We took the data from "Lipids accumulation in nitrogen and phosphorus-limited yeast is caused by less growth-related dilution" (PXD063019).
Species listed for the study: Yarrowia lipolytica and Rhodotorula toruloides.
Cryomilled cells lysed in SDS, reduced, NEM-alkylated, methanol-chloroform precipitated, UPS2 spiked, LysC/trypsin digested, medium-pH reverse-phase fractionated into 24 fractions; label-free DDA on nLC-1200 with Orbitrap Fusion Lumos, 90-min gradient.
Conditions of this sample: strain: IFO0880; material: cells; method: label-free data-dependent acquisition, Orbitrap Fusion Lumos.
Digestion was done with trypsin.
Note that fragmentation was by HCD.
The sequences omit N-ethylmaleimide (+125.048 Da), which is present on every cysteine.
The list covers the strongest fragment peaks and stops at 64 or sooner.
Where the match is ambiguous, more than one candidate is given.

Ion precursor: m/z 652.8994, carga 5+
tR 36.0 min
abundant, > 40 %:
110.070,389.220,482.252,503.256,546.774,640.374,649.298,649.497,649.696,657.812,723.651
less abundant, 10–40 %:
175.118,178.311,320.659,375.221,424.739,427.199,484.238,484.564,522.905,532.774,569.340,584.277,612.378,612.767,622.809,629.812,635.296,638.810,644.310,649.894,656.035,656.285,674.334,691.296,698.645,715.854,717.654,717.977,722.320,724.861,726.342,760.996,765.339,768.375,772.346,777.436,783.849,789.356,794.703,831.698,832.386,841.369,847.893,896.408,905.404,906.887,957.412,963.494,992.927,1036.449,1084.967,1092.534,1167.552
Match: LREAVAHADEPSATMDDHFAEAQQHQAER
Reliability: confident, 99%
Formula: C135H206N44O49S; Monoisotopic mass: 3259.4701 Da; Intensity explained: 84%; Cleavages seen: 21 of 28; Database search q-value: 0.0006; From protein: Proteophosphoglycan ppg1 (FGENESH: predicted gene_1.696, A0A0K3C8M9); Position in protein: 62-90; Residues the ladder does not order: L1-V5, A22-Q23, Q26-E28
Peaks accounted for: 175.118 = y1, 503.256 = y4, 320.659 = y5(2+), 768.375 = y6, 484.238 = y8(2+), 1167.552 = y10, 584.277 = y10(2+), 657.812 = y11(2+), 726.342 = y12(2+), 484.564 = y12(3+), 783.849 = y13(2+), 522.905 = y13(3+), 841.369 = y14(2+), 906.887 = y15(2+), 957.412 = y16(2+), 992.927 = y17(2+), 1036.449 = y18(2+), 691.296 = y18(3+), 1084.967 = y19(2+), 723.651 = y19(3+), 569.340 = b5, 640.374 = b6, 777.436 = b7, 389.220 = b7(2+), 424.739 = b8(2+), 963.494 = b9, 482.252 = b9(2+), 1092.534 = b10, 546.774 = b10(2+), 638.810 = b12(2+), 674.334 = b13(2+), 724.861 = b14(2+), 847.893 = b16(2+), 905.404 = b17(2+), 698.645 = b19(3+), 722.320 = b20(3+), 765.339 = b21(3+), 831.698 = b23(3+), 629.812 = b12-H2O(2+), 715.854 = b14-H2O(2+), 896.408 = b17-H2O(2+), 612.378 = a6, 649.298 = parent-H2O(5+), 649.497 = parent-NH3(5+), 110.070 = imm H, 649.696 = parent-NH3(5+) 13C, 649.894 = parent-NH3(5+) 13C2